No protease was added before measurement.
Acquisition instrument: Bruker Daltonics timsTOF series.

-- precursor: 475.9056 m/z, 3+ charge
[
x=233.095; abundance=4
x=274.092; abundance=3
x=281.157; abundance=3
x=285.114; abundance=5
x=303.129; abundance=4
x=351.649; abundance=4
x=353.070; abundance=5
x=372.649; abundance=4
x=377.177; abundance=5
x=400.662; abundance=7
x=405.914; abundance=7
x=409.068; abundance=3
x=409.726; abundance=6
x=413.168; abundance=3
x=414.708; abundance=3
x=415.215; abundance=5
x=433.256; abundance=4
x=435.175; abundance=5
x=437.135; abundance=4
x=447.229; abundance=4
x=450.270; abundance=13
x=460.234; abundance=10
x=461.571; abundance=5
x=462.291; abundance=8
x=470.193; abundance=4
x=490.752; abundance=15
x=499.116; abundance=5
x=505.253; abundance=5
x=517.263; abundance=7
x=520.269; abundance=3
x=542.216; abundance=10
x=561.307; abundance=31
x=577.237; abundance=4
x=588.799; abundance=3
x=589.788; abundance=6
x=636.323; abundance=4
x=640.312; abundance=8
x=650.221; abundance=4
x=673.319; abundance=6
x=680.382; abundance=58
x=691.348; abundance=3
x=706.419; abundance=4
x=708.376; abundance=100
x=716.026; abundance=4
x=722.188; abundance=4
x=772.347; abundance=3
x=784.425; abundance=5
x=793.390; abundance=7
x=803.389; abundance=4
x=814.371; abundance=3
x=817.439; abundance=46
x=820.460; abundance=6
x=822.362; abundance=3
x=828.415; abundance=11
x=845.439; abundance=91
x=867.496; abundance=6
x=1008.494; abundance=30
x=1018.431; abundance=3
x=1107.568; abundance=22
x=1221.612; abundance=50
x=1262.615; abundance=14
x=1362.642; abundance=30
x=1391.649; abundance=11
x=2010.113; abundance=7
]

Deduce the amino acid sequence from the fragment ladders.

The precursor ion (m/z 475.9056, charge 3+) has a neutral mass of 1424.695 Da.

b series, read from the N-terminus, starting from a proton (1.007):
b? 433.256: +432.249 = residues not identified by this step
b? 561.307: +128.051 = Q
b? 708.376: +147.069 = F
b? 845.439: +137.063 = H
b? 1008.494: +163.055 = Y
b? 1107.568: +99.074 = V
b? 1221.612: +114.044 = N
(MH+ - H2O) less the final b ion: 186.08 = W

Together the steps give <432.249>QFHYVNW, with each open stretch written as its mass.

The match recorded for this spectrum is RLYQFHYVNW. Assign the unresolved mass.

432.249: RLY, 432.249 by calculation
The peptide's calculated mass is 1424.699 Da.

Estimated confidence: 99%
Labelled peaks: {"b3 +RLY": 433.256, "b4 +Q": 561.307, "b4²⁺": 281.157, "b5 +F": 708.376, "b6 +H": 845.439, "b7 +Y": 1008.494, "b8 +V": 1107.568, "b9 +N": 1221.612, "b5-NH3": 691.348, "b6-NH3": 828.415, "b6-NH3²⁺": 414.708, "a5": 680.382, "a6": 817.439, "int YVN": 377.177}